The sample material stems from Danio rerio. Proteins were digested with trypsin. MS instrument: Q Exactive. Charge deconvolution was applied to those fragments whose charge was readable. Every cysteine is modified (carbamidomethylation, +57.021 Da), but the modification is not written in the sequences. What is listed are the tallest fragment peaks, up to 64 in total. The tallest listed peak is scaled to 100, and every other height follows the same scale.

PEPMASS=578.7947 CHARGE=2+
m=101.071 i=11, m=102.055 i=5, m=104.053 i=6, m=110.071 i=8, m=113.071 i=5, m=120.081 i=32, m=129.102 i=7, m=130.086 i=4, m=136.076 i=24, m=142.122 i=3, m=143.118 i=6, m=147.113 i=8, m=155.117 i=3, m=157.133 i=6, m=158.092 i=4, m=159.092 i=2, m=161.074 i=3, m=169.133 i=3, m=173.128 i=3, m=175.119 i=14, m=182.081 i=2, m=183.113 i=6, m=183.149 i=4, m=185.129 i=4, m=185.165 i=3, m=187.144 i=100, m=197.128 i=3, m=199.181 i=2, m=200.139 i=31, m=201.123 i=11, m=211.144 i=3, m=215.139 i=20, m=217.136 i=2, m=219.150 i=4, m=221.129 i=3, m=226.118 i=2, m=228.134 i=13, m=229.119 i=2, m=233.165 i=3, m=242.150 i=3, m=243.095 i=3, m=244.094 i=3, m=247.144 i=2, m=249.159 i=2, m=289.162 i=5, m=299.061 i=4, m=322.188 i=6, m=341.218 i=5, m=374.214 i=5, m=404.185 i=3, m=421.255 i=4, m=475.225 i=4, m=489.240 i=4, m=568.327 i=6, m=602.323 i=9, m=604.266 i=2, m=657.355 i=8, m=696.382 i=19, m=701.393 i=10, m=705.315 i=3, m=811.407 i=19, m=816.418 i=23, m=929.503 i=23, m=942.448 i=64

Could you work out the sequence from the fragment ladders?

For the precursor at m/z 578.7947 in charge state 2+, the neutral mass is 1155.575 Da.

y series, C-terminal residue first, counted from water plus a proton (19.018):
y1 175.119: +156.101 = R
y2 322.188: +147.069 = F
y3 421.255: +99.067 = V
y4 568.327: +147.072 = F
y5 696.382: +128.055 = Q
y6 811.407: +115.025 = D
y7 942.448: +131.041 = M
From the final y ion to the whole peptide (MH+): 214.13 = perhaps L/I + T (order unknown)

Sequence with mass gaps: <gap 214.13>MDQFVFR.

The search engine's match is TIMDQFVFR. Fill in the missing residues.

TI accounts for the 214.13 gap (calc. 214.132).
Total: 1155.575 Da calculated, 1155.575 Da from the precursor.

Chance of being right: 0.99
Peak labels: 101.071 is immonium Q, 104.053 is immonium M, 120.081 is immonium F, 158.092 is y1-NH3, 175.119 is y1, 187.144 is a2, 197.128 is b2-H2O, 215.139 is b2, 219.150 is int FV-CO, 244.094 is int DQ, 247.144 is int FV, 322.188 is y2, 421.255 is y3, 568.327 is y4, 696.382 is y5, 811.407 is y6, 942.448 is y7